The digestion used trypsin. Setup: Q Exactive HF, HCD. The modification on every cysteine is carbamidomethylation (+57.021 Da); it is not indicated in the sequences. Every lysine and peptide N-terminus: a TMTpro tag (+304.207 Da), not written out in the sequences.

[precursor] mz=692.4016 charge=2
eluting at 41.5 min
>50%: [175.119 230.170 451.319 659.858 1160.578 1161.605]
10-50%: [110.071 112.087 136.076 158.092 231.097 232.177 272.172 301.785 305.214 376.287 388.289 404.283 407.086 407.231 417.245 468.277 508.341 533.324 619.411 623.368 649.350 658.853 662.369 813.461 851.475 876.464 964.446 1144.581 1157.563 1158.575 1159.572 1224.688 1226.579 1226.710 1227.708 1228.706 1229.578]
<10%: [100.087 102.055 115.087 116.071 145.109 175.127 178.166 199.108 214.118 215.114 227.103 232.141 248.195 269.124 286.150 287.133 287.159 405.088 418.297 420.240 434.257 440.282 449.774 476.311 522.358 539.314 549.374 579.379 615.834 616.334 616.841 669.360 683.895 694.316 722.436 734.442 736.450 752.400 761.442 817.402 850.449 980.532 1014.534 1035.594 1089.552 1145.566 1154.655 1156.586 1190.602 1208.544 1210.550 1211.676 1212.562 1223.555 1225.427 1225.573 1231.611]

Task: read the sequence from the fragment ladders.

Taking the precursor at m/z 692.4016 with its charge of 2+, we get a neutral mass of 1382.789 Da.

y series, read from the C-terminus, beginning at water plus a proton (19.018):
y1 451.319: +432.301 = K(+304.21)
y2 508.341: +57.022 = G
y3 623.368: +115.027 = D
y4 722.436: +99.068 = V
y5 851.475: +129.039 = E
Difference between MH+ and the last y ion: 532.32 = a gap that may be D + L/I, or E + V, after taking off the terminal +304.21 (this step gives no order)

The b ladder begins at 1.007 (a proton) and is read from the N-terminus:
b1 404.283: +403.276 = V with the terminal +304.21
b2 533.324: +129.041 = E
b3 662.369: +129.045 = E
b4 761.442: +99.073 = V
b5 876.464: +115.022 = D
Delta (MH+ - H2O - last b): 489.32 = a gap that may be G + K(+304.21) (this step gives no order)

VEEVDGK, calculated mass 1382.790 Da, is the peptide that was matched.

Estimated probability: 99%
Ions assigned:
mz,ion
451.32,y1
305.21,cleaved tag
508.34,y2
404.28,b1
876.46,b5
662.37,b3
376.29,a1
623.37,y3
851.48,y5
533.32,b2
102.06,immonium E
761.44,b4
722.44,y4
683.90,precursor-NH3^2+